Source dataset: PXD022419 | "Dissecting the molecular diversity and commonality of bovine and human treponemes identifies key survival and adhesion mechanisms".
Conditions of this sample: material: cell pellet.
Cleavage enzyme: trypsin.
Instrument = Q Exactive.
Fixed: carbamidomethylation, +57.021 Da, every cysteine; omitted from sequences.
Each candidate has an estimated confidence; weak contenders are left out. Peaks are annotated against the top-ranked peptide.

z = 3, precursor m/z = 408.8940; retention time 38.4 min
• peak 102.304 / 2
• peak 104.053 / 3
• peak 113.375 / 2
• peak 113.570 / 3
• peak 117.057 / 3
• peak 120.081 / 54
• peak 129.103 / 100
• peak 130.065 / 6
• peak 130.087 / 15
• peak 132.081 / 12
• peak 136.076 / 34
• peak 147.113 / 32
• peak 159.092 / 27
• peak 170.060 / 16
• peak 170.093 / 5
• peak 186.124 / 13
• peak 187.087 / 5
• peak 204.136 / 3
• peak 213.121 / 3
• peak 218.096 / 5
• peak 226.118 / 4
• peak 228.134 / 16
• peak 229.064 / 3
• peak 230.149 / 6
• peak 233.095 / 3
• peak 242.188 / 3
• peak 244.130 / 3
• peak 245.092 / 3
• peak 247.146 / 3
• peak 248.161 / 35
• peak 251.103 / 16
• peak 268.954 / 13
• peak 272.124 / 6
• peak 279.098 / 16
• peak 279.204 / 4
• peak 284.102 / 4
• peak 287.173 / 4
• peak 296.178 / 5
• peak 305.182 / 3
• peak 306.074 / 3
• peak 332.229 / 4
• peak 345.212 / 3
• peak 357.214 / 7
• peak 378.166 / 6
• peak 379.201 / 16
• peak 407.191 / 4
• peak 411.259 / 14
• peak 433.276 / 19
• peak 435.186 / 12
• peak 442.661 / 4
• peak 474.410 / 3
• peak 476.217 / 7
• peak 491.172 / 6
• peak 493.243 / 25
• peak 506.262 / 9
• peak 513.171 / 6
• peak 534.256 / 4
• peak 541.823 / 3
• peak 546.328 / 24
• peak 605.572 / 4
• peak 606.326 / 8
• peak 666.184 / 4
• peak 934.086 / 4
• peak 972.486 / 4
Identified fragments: {"104.053": "M immonium", "129.103": "y1-H2O", "130.087": "y1-NH3", "136.076": "Y immonium", "147.113": "y1", "230.149": "y2-H2O", "242.188": "b2", "248.161": "y2", "357.214": "b3", "378.166": "internal-DYV", "379.201": "y3", "407.191": "internal-KDY", "476.217": "y4-NH3", "493.243": "y4", "506.262": "internal-KDYV", "606.326": "y5"}
First choice: IKDYVINMTK - near certain, 99%
Chemical formula: C55H93N13O16S
Matched intensity: 44%
Bond coverage: 7 of 9
From protein: Protein translocase subunit SecD (secD, A0AA87NUB8)
Location: 46-55
Measured neutral mass: 1223.660 Da